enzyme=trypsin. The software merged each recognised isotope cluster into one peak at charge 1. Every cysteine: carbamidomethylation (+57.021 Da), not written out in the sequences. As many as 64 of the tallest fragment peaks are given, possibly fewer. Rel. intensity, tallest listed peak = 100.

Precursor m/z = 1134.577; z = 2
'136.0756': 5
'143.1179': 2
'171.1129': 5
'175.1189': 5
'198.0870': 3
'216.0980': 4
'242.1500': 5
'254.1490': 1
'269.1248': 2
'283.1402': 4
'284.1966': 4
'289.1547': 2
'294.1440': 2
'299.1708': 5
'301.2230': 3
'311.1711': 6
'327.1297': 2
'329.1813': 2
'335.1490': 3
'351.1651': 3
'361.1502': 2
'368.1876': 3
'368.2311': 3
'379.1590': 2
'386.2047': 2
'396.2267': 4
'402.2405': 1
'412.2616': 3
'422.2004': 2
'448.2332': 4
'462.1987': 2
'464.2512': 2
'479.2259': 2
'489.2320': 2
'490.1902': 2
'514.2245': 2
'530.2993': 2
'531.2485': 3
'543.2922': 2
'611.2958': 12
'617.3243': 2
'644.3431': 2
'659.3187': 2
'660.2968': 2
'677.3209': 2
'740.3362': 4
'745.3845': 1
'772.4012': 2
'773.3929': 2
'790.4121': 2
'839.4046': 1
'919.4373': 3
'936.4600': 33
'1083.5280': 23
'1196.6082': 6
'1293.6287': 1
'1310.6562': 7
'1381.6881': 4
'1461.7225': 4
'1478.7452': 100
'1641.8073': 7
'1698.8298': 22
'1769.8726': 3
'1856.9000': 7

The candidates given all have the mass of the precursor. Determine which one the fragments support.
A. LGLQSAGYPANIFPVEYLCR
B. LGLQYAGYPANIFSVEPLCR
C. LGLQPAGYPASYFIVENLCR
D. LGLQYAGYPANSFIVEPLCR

A, peptide LGLQSAGYPANIFPVEYLCR. The counts of b and y ions that match are 19 for A, 8 for B, 8 for C and 8 for D.

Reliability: 99%
Fragment ions:
ion	m/z
imm Y	136.0756
a_2	143.1179
b_2	171.1129
y_1	175.1189
internal QS-18	198.0870
internal QS	216.0980
internal LQ	242.1500
internal PAN	283.1402
b_3	284.1966
internal GLQ	299.1708
internal LQS-18	311.1711
internal LQS	329.1813
y_2	335.1490
internal SAGY	379.1590
internal GLQS	386.2047
internal PANI	396.2267
y_3	448.2332
internal PVEY	489.2320
internal PANIF	543.2922
y_4	611.2958
y_5	740.3362
b_8-18	772.4012
b_8	790.4121
y_6	839.4046
y_7-17	919.4373
y_7	936.4600
y_8	1083.5280
y_9	1196.6082
y_10-17	1293.6287
y_10	1310.6562
y_11	1381.6881
y_12-17	1461.7225
y_12	1478.7452
y_13	1641.8073
y_14	1698.8298
y_15	1769.8726
y_16	1856.9000